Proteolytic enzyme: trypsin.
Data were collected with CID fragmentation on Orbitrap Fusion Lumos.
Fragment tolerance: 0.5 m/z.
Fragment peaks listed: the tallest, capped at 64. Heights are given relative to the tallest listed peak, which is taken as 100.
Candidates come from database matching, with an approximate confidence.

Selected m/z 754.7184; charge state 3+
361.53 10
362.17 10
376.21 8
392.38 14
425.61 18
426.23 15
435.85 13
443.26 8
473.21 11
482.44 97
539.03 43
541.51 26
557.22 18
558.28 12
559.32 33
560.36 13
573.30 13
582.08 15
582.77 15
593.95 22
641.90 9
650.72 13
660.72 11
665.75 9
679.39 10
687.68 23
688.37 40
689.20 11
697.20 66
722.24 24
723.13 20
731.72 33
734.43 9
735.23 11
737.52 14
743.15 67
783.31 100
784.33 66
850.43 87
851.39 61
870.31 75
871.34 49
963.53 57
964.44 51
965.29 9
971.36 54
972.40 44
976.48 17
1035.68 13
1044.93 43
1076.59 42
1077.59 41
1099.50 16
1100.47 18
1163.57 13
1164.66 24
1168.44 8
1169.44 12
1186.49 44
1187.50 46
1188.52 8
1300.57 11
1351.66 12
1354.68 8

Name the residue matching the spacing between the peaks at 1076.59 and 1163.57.
The two peaks differ by 86.98; this matches serine (S), residue mass 87.03.

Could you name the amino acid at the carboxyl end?
Arginine, symbol R.

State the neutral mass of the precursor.
2261.133 Da; that is (m/z − 1.00728) times 3.

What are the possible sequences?
[TMT6plex]-ESLYQLLSQTSPENMHR - confident, 99%

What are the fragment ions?
y6 = 783.31 | b5 = 850.43 | y7 = 870.31 | b10(2+) = 697.20 | b5 13C = 851.39 | b6 = 963.53 | y8 = 971.36 | y7 13C = 871.34 | y10 = 1186.49 | b16(2+) = 1044.93 | b7 = 1076.59 | b3 = 559.32 | b4 = 722.24 | y10(2+) = 593.95 | y4 = 557.22 | b15(2+) = 976.48 | y9 = 1099.50 | b8(2+) = 582.77 | y6(2+) = 392.38 | y11(2+) = 650.72 | y7(2+) = 435.85 | b8-H2O(2+) = 573.30 | b16-H2O(2+) = 1035.68 | b3 13C = 560.36 | b8 = 1163.57 | y10-NH3 = 1169.44 | y3 = 443.26

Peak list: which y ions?
y3, y4, y6, y7, y8, y9, y10 and y11.

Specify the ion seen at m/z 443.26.
What appears at m/z 443.26 is y3, namely the last 3 residues (MHR), charge 1+.

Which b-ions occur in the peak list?
b3, b4, b5, b6, b7, b8, b10, b15 and b16.